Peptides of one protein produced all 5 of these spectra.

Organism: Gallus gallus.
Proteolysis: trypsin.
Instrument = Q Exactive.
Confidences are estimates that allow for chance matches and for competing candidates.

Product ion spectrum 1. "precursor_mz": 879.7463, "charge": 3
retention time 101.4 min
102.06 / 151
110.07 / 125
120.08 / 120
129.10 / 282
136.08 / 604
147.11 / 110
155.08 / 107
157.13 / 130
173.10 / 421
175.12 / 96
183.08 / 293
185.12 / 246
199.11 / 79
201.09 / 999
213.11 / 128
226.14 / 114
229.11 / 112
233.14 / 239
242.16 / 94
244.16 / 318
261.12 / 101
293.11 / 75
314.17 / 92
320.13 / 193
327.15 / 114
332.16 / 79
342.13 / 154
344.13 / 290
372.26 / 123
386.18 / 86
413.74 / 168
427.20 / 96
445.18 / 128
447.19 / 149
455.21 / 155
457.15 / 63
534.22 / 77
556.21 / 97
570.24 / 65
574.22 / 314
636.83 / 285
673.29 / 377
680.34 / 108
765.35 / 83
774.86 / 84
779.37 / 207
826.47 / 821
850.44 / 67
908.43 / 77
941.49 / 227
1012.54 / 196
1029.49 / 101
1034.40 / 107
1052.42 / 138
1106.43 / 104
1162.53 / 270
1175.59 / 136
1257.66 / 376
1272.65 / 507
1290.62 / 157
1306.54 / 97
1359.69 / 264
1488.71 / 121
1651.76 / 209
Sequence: EALPMDTEVYESPYADPDEIKPK 99%
Explained peaks:
826.47  y7
136.08  immonium Y
1272.65  y11
673.29  internal PMDTEV
574.22  internal PMDTE
344.13  internal PMD
636.83  y11++
1162.53  y20++
1359.69  y12
941.49  y8
1651.76  y14
1012.54  y9
413.74  y7++
455.21  internal PDEI
342.13  internal PDE
102.06  a1
447.19  internal PYAD
1175.59  y10
445.18  internal PMDT
372.26  y3
1488.71  y13
147.11  y1
680.34  y12++
314.17  b3
332.16  internal PYA

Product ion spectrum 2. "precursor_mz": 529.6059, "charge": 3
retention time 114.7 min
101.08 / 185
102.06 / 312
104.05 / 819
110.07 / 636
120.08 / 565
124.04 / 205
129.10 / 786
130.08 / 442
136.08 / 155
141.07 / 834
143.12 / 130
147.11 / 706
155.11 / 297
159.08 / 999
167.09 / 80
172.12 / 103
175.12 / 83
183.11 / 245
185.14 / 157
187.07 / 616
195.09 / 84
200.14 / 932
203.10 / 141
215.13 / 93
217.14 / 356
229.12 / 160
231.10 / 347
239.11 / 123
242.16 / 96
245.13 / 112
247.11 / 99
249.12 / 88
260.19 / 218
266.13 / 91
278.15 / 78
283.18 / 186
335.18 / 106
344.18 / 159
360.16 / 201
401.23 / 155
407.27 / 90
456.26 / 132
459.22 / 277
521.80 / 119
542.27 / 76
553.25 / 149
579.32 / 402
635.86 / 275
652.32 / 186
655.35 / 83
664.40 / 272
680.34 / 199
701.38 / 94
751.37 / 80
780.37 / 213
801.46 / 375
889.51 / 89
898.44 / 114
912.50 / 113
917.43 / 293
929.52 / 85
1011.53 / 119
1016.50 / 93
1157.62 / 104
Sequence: NITELVHQVSMGMK 99%
Explained peaks:
200.14  a2
104.05  immonium M
129.10  y1-H2O
147.11  y1
110.07  immonium H
130.08  y1-NH3
102.06  immonium E
917.43  y8
459.22  y8++
780.37  y7
680.34  y12++
652.32  y6
344.18  internal ITE
553.25  y5
335.18  y3
1016.50  y9
278.15  y2

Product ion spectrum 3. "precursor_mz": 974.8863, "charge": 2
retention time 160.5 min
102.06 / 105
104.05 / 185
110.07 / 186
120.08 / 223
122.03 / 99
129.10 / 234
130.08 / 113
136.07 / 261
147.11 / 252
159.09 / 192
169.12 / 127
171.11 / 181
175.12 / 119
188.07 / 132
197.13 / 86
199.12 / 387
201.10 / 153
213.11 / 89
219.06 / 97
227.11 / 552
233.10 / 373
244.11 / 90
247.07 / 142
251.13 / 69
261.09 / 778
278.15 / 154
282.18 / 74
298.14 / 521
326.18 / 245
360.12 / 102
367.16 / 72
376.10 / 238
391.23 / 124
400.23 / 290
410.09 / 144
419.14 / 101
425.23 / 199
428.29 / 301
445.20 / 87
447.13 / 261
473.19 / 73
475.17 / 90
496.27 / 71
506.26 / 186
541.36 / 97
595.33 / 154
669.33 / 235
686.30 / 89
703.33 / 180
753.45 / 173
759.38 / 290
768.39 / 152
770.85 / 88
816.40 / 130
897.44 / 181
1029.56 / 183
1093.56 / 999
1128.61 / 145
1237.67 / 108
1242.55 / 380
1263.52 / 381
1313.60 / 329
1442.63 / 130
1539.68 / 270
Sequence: MEC(+45.99)PEAC(+45.99)PVEVYDLMK 99%
Explained peaks:
1093.56  y9
261.09  b2
298.14  internal PEA
1242.55  y10
1313.60  y11
1539.68  y13
447.13  internal C(+45.99)PEA
147.11  y1
376.10  internal EC(+45.99)P
669.33  y5
129.10  y1-H2O
506.26  y4
104.05  immonium M
897.44  y7
278.15  y2
768.39  y6
410.09  b3
1442.63  y12
391.23  y3
102.06  immonium E
475.17  internal C(+45.99)PVE

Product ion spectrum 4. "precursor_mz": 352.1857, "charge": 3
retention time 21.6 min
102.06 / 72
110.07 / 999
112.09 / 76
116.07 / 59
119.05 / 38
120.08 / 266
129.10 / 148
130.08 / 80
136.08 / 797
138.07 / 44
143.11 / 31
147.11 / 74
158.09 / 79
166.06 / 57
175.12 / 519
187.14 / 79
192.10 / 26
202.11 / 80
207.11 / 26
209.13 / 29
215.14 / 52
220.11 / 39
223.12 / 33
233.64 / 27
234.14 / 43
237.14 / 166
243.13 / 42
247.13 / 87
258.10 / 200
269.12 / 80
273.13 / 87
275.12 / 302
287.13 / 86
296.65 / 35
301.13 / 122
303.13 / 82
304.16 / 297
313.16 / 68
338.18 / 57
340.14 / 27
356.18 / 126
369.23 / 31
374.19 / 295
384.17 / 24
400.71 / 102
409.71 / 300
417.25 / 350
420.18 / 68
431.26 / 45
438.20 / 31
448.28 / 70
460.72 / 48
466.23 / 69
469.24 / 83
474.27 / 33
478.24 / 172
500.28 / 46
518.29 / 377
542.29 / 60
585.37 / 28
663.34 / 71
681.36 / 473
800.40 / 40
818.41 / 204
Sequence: VHHYTIER 99%
Explained peaks:
110.07  immonium H
136.08  immonium Y
175.12  y1
681.36  y5
518.29  y4
417.25  y3
275.12  internal HH
409.71  y6++
304.16  y2
374.19  b3
818.41  y6
478.24  y7++
237.14  b2
356.18  b3-H2O
301.13  internal HY
400.71  y6-H2O++
247.13  internal HH-CO
273.13  internal HY-CO
287.13  y2-NH3
469.24  y7-H2O++
158.09  y1-NH3
102.06  immonium E
663.34  y5-H2O
500.28  y4-H2O
800.40  y6-H2O

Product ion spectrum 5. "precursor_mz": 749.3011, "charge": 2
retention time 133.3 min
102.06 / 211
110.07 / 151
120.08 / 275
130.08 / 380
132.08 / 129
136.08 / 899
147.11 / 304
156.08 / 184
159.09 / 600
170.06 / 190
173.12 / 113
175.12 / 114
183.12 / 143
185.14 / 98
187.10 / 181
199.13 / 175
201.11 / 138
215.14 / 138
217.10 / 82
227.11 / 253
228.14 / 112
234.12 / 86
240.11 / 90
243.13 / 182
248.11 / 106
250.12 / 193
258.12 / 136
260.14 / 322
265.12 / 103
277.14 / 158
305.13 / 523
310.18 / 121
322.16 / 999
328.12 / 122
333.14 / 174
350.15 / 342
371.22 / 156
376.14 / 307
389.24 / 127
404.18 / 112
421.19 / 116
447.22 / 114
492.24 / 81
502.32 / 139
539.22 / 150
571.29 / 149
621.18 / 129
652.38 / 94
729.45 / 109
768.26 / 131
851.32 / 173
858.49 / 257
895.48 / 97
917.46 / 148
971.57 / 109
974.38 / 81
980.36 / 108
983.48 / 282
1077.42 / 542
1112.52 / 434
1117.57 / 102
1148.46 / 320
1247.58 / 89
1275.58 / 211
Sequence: WYAPEC(+45.99)MNFYK 99%
Explained peaks:
322.16  a2
136.08  immonium Y
159.09  immonium W
1077.42  y8
350.15  b2
1148.46  y9
147.11  y1
120.08  immonium F
102.06  immonium E
851.32  y6
539.22  y8++
571.29  y4
621.18  internal PEC(+45.99)MN
310.18  y2
421.19  b3
Probable co-eluting peptide: VGERPISEDEYLEQVLELK (3+, m/z 749.39): y4 502.32, b6 652.38, y6 729.45, y7 858.49, y8 971.57, b9 983.48, b10 1112.52, b11 1275.58

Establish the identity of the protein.
Tyrosine-protein kinase SYK (SYK, F1N9Y5).

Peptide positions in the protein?
VHHYTIER (60-67), EALPMDTEVYESPYADPDEIKPK (317-339), NITELVHQVSMGMK (448-461), WYAPECMNFYK (516-526), MECPEACPVEVYDLMK (569-584).

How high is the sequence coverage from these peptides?
72 of 613 residues; coverage 12%.